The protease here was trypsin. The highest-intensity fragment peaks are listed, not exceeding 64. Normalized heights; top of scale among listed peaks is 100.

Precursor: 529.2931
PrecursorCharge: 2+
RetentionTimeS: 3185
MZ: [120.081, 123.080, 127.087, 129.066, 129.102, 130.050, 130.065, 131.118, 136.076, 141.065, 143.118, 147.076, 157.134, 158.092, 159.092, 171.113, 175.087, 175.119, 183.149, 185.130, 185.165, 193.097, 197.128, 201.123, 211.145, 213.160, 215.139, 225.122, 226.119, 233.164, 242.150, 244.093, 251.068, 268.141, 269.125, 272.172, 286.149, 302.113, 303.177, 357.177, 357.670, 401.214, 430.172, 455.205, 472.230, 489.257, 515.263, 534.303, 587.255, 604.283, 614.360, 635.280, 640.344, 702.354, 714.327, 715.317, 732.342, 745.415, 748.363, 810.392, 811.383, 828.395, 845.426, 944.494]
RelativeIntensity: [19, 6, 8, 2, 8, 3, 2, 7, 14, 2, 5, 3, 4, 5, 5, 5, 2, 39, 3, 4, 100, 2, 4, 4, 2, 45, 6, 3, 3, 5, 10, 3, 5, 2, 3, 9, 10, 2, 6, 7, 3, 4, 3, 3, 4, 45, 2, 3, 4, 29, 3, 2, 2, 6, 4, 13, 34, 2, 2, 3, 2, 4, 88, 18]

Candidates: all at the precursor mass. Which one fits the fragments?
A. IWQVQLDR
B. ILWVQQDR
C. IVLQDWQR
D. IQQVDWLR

Select C (IVLQDWQR). Looking at matched b and y ions, we get 2 for A, 2 for B, 8 for C and 3 for D.

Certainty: 99%
Peak identities: y1-NH3 (158.092), W immonium (159.092), y1 (175.119), a2 (185.165), b2 (213.160), internal-LQ (242.150), internal-QD (244.093), y2-NH3 (286.149), internal-DW (302.113), y2 (303.177), internal-LQD (357.177), y5-H2O++ (357.670), internal-QDW (430.172), y3-NH3 (472.230), y3 (489.257), y4-NH3 (587.255), y4 (604.283), y5-H2O (714.327), y5-NH3 (715.317), y5 (732.342), y6-NH3 (828.395), y6 (845.426), y7 (944.494)